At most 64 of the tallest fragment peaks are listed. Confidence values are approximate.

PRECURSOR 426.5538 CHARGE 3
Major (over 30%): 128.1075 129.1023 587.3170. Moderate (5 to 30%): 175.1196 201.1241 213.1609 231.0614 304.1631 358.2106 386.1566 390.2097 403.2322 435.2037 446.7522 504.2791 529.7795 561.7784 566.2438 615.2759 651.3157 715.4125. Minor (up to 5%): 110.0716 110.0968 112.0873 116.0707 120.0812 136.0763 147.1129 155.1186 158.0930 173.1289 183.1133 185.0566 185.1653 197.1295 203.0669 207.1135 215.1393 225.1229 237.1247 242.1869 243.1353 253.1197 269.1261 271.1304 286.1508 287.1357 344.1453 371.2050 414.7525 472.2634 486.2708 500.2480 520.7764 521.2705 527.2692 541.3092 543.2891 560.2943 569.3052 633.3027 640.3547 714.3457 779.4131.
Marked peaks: 175.1196 y1, 304.1631 y2, 403.2322 y3, 504.2791 y4, 651.3157 y5, 779.4131 y6, 390.2097 y6^2, 446.7522 y7^2, 561.7784 y9^2, 271.1304 b2, 386.1566 b3, 158.0930 y1-NH3, 286.1508 y2-H2O, 287.1357 y2-NH3, 486.2708 y4-H2O, 587.3170 y5-CH4SO, 633.3027 y5-H2O, 715.4125 y6-CH4SO, 358.2106 y6-CH4SO^2, 414.7525 y7-CH4SO^2, 529.7795 y9-CH4SO^2, 253.1197 b2-H2O, 128.1075 a1, 243.1353 a2, 173.1289 int(TV-CO), 183.1133 int(TV-H2O), 201.1241 int(TV), 203.0669 int(DD-CO), 231.0614 int(DD), 242.1869 int(LK), 344.1453 int(DDL), 112.0873 imm. R-NH3
Possible identities:
1. [Acetyl]-LDDLKM[Oxidation]TVER, 0.90
Modified residues: acetylation on the N-terminus and oxidation on M6; Intensity explained: 65%; Cleavages seen: 9 of 9; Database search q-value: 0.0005; Order not shown by the fragments: none

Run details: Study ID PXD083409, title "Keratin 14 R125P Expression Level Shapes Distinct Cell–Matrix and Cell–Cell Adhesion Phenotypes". Sample from Homo sapiens. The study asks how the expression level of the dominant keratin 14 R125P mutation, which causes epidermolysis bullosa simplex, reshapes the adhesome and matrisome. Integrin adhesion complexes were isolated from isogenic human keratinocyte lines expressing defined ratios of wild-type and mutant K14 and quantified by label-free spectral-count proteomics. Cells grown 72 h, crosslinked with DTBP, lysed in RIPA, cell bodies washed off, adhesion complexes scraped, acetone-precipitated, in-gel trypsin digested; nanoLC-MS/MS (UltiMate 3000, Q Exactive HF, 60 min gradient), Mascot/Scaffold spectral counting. Sample details: material: integrin adhesion complexes from keratinocytes; time: 72 h culture; extract: DTBP-crosslinked integrin adhesion complex isolation, in-gel trypsin digestion. The proteins were cleaved with trypsin. Instrument: Q Exactive HF.